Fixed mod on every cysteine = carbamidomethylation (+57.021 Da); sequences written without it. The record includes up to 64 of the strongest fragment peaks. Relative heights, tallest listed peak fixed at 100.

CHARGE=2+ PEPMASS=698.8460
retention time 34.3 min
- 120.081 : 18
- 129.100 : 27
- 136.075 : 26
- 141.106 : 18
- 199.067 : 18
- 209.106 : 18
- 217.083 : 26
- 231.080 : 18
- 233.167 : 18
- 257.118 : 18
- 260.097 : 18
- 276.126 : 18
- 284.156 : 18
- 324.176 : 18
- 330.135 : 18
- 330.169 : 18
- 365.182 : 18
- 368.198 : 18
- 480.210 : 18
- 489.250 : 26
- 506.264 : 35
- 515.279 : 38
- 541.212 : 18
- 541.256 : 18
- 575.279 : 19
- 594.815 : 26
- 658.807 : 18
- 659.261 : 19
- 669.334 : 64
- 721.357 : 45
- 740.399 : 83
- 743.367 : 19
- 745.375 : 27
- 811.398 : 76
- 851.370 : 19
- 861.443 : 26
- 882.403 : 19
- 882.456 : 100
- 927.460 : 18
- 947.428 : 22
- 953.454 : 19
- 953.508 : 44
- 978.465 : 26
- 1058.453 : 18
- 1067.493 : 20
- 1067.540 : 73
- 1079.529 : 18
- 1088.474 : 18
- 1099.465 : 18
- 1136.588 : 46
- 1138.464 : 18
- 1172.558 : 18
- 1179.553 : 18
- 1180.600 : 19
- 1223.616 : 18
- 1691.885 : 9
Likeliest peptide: SELNAAAAYPYAR
P(correct): 0.99
Modified residues: none
Formula: C62H93N17O20
Calculated monoisotopic mass: 1395.6783 Da
Precursor mass error: -0.6 ppm
Intensity explained: 31%
Bond coverage: 6 of 12
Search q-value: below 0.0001
Annotation:
| m/z | ion |
|---|---|
| 506.264 | y4 |
| 669.334 | y5 |
| 811.398 | y7 |
| 882.456 | y8 |
| 1067.540 | y10 |
| 1180.600 | y11 |
| 217.083 | b2 |
| 330.169 | b3 |
| 489.250 | y4-NH3 |
| 136.075 | imm(Y) |

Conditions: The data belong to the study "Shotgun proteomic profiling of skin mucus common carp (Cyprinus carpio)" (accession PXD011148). Source organism: Cyprinus carpio. Recorded for this sample: material: skin mucus; treatment: Ichthyophthirius multifiliis exposure by cohabitation; time: 1 day post-exposure; group: exposed 1 day. Protein digestion was performed with trypsin. These spectra were measured on TripleTOF 5600.